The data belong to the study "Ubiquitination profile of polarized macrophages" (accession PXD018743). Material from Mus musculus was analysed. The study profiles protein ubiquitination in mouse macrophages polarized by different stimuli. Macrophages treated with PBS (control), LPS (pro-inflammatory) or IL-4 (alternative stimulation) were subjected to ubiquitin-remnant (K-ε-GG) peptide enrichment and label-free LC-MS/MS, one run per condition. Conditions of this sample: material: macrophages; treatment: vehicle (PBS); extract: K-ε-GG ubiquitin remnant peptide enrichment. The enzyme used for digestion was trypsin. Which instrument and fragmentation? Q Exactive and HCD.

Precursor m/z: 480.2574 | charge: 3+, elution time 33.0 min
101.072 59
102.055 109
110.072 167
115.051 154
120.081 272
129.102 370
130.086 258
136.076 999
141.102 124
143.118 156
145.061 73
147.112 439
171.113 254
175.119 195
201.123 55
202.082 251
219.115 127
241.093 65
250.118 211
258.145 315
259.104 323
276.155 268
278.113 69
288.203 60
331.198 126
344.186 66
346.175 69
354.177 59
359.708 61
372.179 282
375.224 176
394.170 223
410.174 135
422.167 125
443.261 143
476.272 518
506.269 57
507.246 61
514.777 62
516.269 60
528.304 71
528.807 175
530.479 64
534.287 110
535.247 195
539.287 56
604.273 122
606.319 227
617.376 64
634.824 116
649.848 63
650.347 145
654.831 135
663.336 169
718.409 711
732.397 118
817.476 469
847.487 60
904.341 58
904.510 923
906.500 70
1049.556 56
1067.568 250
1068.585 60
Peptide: IGSNYSVK(+114.04)TVEK (0.99)
Cleavages seen: 11 of 11 | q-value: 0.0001 | Residues the ladder does not order: none
Peak annotations:
m/z 102.055: imm(E)
m/z 129.102: y1-H2O
m/z 130.086: y1-NH3
m/z 136.076: imm(Y)
m/z 143.118: a2
m/z 145.061: int(GS)
m/z 147.112: y1
m/z 171.113: b2
m/z 201.123: int(TV)
m/z 202.082: int(SN)
m/z 241.093: int(GSN-H2O)
m/z 250.118: int(NY-CO)
m/z 258.145: b3
m/z 259.104: int(GSN)
m/z 276.155: y2
m/z 278.113: int(NY)
m/z 354.177: b4-H2O
m/z 359.708: y5++
m/z 375.224: y3
m/z 422.167: int(GSNY)
m/z 443.261: int(VK(+114.04)T)
m/z 476.272: y4
m/z 534.287: y8++
m/z 535.247: b5
m/z 604.273: b6-H2O
m/z 634.824: y10++
m/z 654.831: y11-NH3++
m/z 663.336: y11++
m/z 718.409: y5
m/z 817.476: y6
m/z 904.510: y7
m/z 1049.556: y8-H2O
m/z 1067.568: y8